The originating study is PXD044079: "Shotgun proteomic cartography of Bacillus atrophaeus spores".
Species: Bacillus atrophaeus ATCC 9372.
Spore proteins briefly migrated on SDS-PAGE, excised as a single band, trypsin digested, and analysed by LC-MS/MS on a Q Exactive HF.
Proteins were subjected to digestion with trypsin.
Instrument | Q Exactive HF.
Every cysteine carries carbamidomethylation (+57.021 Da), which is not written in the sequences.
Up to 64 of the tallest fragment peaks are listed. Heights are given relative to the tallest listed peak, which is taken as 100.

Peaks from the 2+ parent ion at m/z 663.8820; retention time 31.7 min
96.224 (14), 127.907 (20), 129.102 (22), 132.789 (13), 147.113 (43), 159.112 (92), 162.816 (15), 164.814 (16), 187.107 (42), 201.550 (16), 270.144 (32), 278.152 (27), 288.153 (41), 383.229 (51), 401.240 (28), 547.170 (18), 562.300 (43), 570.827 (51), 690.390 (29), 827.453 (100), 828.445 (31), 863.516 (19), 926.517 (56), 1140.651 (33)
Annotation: 147.113 y1+, 278.152 y2+, 562.300 y5+, 690.390 y6+, 827.453 y7+, 926.517 y8+, 1140.651 y10+, 570.827 y10++, 187.107 b2+, 288.153 b3+, 401.240 b4+, 383.229 b7++, 129.102 y1-H2O+, 270.144 b3-H2O+, 159.112 a2+
Proposed sequence: SVTLVHKGNIMK, 0.99
Mods: none
Chemical formula: C58H103N17O16S
Monoisotopic mass: 1325.7489 Da
Precursor error: +0.4 ppm
Matched intensity: 81%
Backbone bonds with an ion: 8 of 11
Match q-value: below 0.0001
Species: Bacillus atrophaeus
Order not fixed by the main ion series: S1-V2, G8-I10